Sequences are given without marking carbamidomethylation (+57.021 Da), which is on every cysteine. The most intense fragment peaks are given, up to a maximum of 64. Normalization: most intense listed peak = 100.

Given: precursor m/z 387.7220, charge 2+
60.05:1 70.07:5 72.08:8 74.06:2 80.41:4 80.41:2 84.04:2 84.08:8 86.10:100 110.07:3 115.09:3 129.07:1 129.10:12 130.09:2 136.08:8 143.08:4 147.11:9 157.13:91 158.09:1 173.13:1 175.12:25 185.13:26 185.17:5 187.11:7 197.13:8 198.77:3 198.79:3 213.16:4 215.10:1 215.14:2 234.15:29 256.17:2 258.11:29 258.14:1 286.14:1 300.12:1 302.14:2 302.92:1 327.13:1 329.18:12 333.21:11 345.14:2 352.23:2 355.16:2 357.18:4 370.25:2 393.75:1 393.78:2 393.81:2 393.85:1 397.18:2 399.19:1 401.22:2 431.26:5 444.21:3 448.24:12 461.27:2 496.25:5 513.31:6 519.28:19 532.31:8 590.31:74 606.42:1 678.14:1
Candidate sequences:
  ALAADVSK | very high, 99%
Molecular formula: C33H59N9O12; Error: +1.5 ppm; Intensity explained: 76%; Backbone bonds with an ion: 6 of 7; From protein: Glutamyl-tRNA(Gln) amidotransferase subunit A (gatA, A0A0B7GXQ5); Location: 278-285; Measured neutral mass: 773.429 Da; Order taken from the database: A1-L2
Explained peaks:
60.05  Imm-S
72.08  Imm-V
84.08  Imm-K-NH3
86.10  Imm-L/I
115.09  AA-CO internal
129.10  y1-H2O+
130.09  y1-NH3+
143.08  AA internal
147.11  y1+
157.13  a2+
185.13  b2+
187.11  VS internal
215.10  DV internal
234.15  y2+
256.17  b3+
258.11  AAD internal
286.14  ADV internal
302.14  DVS internal
333.21  y3+
357.18  AADV internal
448.24  y4+
519.28  y5+
590.31  y6+

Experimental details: Experimental condition: organism: Treponema phagedenis; material: cell pellet. Proteins were digested with trypsin. MS instrument: Q Exactive.